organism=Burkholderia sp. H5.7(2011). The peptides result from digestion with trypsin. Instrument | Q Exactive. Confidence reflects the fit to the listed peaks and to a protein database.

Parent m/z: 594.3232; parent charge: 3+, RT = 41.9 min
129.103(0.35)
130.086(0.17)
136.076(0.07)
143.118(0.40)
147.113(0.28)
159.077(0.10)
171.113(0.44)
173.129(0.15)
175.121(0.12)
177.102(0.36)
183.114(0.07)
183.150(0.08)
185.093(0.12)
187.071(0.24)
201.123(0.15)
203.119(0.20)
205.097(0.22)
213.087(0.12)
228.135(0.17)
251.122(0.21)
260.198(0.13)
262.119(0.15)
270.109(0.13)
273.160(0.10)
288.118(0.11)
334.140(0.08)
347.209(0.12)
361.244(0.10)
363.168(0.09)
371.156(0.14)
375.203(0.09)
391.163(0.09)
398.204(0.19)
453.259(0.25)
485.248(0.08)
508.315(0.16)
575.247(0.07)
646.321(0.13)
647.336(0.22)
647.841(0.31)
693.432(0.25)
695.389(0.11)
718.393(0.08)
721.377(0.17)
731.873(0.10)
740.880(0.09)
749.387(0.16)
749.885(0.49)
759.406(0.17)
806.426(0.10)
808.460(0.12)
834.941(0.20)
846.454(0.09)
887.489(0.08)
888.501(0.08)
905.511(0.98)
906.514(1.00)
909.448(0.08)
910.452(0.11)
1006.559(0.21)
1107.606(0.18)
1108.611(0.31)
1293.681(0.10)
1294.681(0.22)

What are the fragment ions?
129.103	y1-H2O
130.086	y1-NH3
143.118	a2
147.113	y1
171.113	b2
228.135	int. GIG
260.198	y2
262.119	int. GFG
270.109	int. PDG
288.118	int. GET
334.140	int. FGE
361.244	y3
371.156	int. TPDG
375.203	int. GIGF
391.163	int. GFGE
398.204	int. PDGK
453.259	y8(2+)
508.315	y4
646.321	int. PDGKFT
647.336	y12(2+)
647.841	y12(2+) isotope
693.432	y6
749.387	y14(2+)
808.460	y7
905.511	y8
906.514	y8 isotope
1006.559	y9
1107.606	y10
1293.681	y12

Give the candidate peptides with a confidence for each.
LGIGFGETTPDGKFTLK, 99%

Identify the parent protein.
NADH dehydrogenase (VL15_25770, A0A0J5WKS8, Burkholderia cepacia), residues 106 to 122.